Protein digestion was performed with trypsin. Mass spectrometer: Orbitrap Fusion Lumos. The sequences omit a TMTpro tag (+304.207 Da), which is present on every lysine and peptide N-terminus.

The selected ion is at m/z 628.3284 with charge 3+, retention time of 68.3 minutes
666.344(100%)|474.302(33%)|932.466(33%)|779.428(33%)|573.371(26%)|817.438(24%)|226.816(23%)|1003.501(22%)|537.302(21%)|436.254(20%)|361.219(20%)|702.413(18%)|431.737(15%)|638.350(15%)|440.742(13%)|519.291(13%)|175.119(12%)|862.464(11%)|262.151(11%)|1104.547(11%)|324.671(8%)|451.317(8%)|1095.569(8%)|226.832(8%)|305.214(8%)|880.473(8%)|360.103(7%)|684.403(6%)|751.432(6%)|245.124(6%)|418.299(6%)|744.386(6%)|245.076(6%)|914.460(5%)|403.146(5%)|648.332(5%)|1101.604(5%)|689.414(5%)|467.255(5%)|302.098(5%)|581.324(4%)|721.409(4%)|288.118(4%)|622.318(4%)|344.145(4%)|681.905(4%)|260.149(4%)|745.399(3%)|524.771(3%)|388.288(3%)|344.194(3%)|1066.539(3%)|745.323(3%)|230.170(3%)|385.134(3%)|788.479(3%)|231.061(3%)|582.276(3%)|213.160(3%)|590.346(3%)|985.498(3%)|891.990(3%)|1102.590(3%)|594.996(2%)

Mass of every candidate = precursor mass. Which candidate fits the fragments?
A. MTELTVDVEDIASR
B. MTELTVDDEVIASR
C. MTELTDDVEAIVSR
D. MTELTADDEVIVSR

Choice D (MTELTADDEVIVSR). Matched b and y ions: 9 for A, 9 for B, 11 for C and 16 for D.

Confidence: almost certain
Identified fragments: y1 = 175.12, int. VI = 213.16, int. DD = 231.06, int. DE = 245.08, y2-NH3 = 245.12, y2 = 262.15, int. TAD = 288.12, int. ADD = 302.10, tag ion = 305.21, int. DEV = 344.15, y3-NH3 = 344.19, int. DDE = 360.10, y3 = 361.22, int. TADD = 403.15, b1 = 436.25, y4 = 474.30, b2-H2O = 519.29, b2 = 537.30, y5 = 573.37, a3 = 638.35, b3-H2O = 648.33, b3 = 666.34, y6-H2O = 684.40, y6 = 702.41, a4 = 751.43, b4 = 779.43, y7 = 817.44, b5-H2O = 862.46, b5 = 880.47, y8-H2O = 914.46, y8 = 932.47, y9-H2O = 985.50, y9 = 1003.50, b7 = 1066.54, y10 = 1104.55